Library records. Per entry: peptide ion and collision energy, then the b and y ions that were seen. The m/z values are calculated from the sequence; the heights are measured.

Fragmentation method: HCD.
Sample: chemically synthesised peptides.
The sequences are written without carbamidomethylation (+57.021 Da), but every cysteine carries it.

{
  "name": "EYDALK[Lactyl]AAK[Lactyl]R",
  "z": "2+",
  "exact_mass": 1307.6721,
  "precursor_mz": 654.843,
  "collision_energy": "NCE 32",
  "moz": [175.12,293.11,359.22,375.24,396.69,408.14,415.76,446.27,451.28,479.18,517.31,567.79,592.26,717.43,792.38,830.51,863.41,901.55,934.45,1016.57,1179.64],
  "I": [323,47,85,150,4,111,52,374,19,91,973,16,80,1000,29,438,17,224,9,290,8],
  "label": ["y1","b2","y5 2+","y2","b6 2+","b3","y6 2+","y3","y7 2+","b4","y4","b9 2+","b5","y5","b6","y6","b7","y7","b8","y8","y9"]
}

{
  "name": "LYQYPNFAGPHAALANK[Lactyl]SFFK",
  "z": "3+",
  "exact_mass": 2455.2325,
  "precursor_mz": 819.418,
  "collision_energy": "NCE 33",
  "moz": [147.11,277.15,294.18,405.21,441.25,528.28,568.28,653.35,701.88,728.40,730.39,765.91,839.44,896.46,913.48,944.99,1026.52,1082.04,1090.55,1097.60,1168.64,1305.69,1402.75,1430.69,1459.77,1530.81,1791.92],
  "I": [133,397,328,432,121,188,44,29,55,71,88,142,136,109,176,1000,356,161,26,232,247,82,221,28,219,117,24],
  "label": ["y1","b2","y2","b3","y3","y4","b4","y11 2+","y12 2+","y5","y13 2+","y14 2+","y15 2+","y16 2+","y7","y17 2+","y18 2+","b19 2+","y19 2+","y9","y10","y11","y12","b13","y13","y14","y16"]
}

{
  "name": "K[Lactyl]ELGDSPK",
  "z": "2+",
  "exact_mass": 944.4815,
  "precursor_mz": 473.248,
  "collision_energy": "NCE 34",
  "moz": [147.11,244.17,330.17,331.20,443.25,446.22,503.25,615.30,616.33,745.37],
  "I": [277,341,394,1000,58,21,138,23,325,153],
  "label": ["y1","y2","b2","y3","b3","y4","y5","b5","y6","y7"]
}

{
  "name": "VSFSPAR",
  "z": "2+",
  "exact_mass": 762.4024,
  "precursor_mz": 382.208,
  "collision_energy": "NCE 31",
  "moz": [175.12,187.11,215.62,246.16,289.16,332.67,334.18,343.21,421.21,430.24,577.31,664.34],
  "I": [326,816,15,21,31,4,12,731,9,881,1000,669],
  "label": ["y1","b2","y4 2+","y2","y5 2+","y6 2+","b3","y3","b4","y4","y5","y6"]
}

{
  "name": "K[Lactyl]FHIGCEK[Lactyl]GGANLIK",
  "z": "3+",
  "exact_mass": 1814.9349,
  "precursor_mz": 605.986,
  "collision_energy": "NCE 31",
  "moz": [147.11,187.14,243.13,244.17,260.20,308.19,373.28,436.76,472.72,485.25,487.32,558.36,572.78,598.33,601.29,615.38,629.80,672.40,872.52,1001.56,1201.57],
  "I": [298,107,33,29,115,5,62,39,19,317,33,88,30,166,22,78,71,1000,157,4,6],
  "label": ["y1","y3 2+","b3 2+","y4 2+","y2","y6 2+","y3","y8 2+","b7 2+","b3","y4","y5","b8 2+","b4","b9 2+","y6","b10 2+","y7","y8","y9","b9"]
}

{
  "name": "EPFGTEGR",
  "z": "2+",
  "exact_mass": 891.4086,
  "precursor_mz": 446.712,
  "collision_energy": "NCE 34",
  "moz": [175.12,227.10,231.62,232.14,333.66,361.18,382.19,462.23,519.25,666.32,763.37],
  "I": [275,17,5,351,7,258,49,272,1000,793,20],
  "label": ["y1","b2","y4 2+","y2","y6 2+","y3","y7 2+","y4","y5","y6","y7"]
}

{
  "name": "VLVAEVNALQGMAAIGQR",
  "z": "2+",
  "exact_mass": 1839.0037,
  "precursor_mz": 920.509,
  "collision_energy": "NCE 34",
  "moz": [175.12,213.16,303.18,312.23,360.20,383.27,473.28,512.31,544.32,615.36,746.40,796.46,803.42,931.48,1044.56,1115.60,1229.64,1328.71,1457.75,1528.79,1627.86],
  "I": [458,750,41,310,419,149,193,254,193,196,113,102,745,662,606,434,1000,399,256,279,60],
  "label": ["y1","b2","y2","b3","y3","b4","y4","b5","y5","y6","y7","b8","y8","y9","y10","y11","y12","y13","y14","y15","y16"]
}